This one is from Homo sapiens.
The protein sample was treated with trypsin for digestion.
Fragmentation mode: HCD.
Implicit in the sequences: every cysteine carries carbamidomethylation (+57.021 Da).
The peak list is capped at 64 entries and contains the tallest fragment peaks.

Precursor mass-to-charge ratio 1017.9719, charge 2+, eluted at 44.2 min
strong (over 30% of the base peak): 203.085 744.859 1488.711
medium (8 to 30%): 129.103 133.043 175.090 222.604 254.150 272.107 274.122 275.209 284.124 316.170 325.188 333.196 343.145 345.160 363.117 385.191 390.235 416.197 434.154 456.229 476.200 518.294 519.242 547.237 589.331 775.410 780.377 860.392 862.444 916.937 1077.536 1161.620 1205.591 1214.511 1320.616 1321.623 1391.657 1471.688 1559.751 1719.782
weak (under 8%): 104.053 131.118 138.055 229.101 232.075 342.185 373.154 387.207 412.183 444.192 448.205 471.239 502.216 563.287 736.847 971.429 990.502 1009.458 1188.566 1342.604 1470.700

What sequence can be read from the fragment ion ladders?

With m/z 1017.9719 and charge 2+, the precursor has a neutral mass of 2033.929 Da.

y series, read from the C-terminus, beginning at water plus a proton (19.018):
y2 275.209: +256.191 = maybe K + K
y3 390.235: +115.026 = D
y4 518.294: +128.059 = Q
y5 589.331: +71.037 = A
y6 775.410: +186.079 = W
y7 862.444: +87.034 = S
y8 990.502: +128.058 = Q
y9 1077.536: +87.034 = S
y10 1205.591: +128.055 = Q
y11 1320.616: +115.025 = D
y12 1391.657: +71.041 = A
y13 1488.711: +97.054 = P
y14 1559.751: +71.040 = A
y15 1719.782: +160.031 = C(+57.02)
MH+ minus the last y ion: 315.15 = a gap of unknown composition

Stepping through the b ions from the N-terminus, beginning from a proton (1.007):
b2 203.085: +202.078 = a gap that fits A + M, or D + S, or T + T (order open)
b3 316.170: +113.085 = L/I
b4 476.200: +160.030 = C(+57.02)
b5 547.237: +71.037 = A

Combined: {202.078}LCAPADQSQSWAQD{256.191}. These steps give only the mass of each gap. Read L as L or I.

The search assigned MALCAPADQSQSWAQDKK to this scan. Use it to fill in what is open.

202.078 Da is MA, whose residues add up to 202.078.
256.191 Da is KK, whose residues add up to 256.190.
Total: 2033.930 Da calculated, 2033.929 Da from the precursor.

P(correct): 0.99
Ion assignments: y2 275.209, y3 390.235, y4 518.294, y5 589.331, y6 775.410, y7 862.444, y8 990.502, y9 1077.536, y10 1205.591, y11 1320.616, y12 1391.657, y13 1488.711, y13^2+ 744.859, y14 1559.751, y14^2+ 780.377, y15 1719.782, y15^2+ 860.392, y16^2+ 916.937, b2 203.085, b3 316.170, b4 476.200, b5 547.237, y1-18 129.103, y10-17 1188.566, y13-18 1470.700, y13-17 1471.688, a2 175.090, a4 448.205, a5 519.242, precursor-17^2+ 1009.458, internal CA 232.075, internal LC 274.122, internal PAD 284.124, internal ALC 345.160, internal PADQ 412.183, internal ALCA 416.197, immonium M 104.053, immonium C(cam) 133.043, y11 13C 1321.623